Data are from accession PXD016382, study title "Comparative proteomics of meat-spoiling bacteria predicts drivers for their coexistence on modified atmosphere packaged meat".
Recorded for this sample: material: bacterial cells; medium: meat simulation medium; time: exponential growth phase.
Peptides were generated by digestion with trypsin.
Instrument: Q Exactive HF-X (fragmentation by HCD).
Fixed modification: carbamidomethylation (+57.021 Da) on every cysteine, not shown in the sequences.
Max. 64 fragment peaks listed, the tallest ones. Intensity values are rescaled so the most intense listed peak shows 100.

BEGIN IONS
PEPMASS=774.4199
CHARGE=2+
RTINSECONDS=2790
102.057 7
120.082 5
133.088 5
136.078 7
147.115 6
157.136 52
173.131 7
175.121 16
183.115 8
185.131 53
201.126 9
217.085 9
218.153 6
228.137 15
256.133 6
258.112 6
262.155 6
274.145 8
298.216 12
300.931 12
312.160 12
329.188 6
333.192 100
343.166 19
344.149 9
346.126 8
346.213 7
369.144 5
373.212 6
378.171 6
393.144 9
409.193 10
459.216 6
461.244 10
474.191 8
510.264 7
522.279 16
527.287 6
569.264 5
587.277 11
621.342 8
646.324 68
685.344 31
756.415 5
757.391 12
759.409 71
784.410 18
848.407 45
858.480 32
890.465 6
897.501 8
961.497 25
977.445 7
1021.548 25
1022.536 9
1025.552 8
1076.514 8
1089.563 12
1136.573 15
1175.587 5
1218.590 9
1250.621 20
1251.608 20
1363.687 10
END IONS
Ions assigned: Y immonium 136.08, y1 147.12, a2 157.14, b2 185.13, y2-NH3 201.13, y2 218.15, LN internal 228.14, b3 298.22, y3-NH3 329.19, LND internal 343.17, y3 346.21, DYV internal 378.17, NDY internal 393.14, y4 461.24, b5-NH3 510.26, b5 527.29, y6 646.32, y7 759.41, y8 858.48, y9 1021.55, y10 1136.57, y11 1250.62
First choice: AILNDYVIGQDQAK (very high)
Mods: none | Elemental formula: C68H110N18O23 | Matched intensity: 46% | Cleavages seen: 11 of 13 | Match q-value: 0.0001 | Source protein: ATP-dependent Clp protease ATP-binding subunit ClpX (clpX, A0A2R7ZZM6) | Protein positions: 69-82 | Neutral mass: 1546.825 Da | Residues whose order the peaks leave open: A1-I2, G9-Q10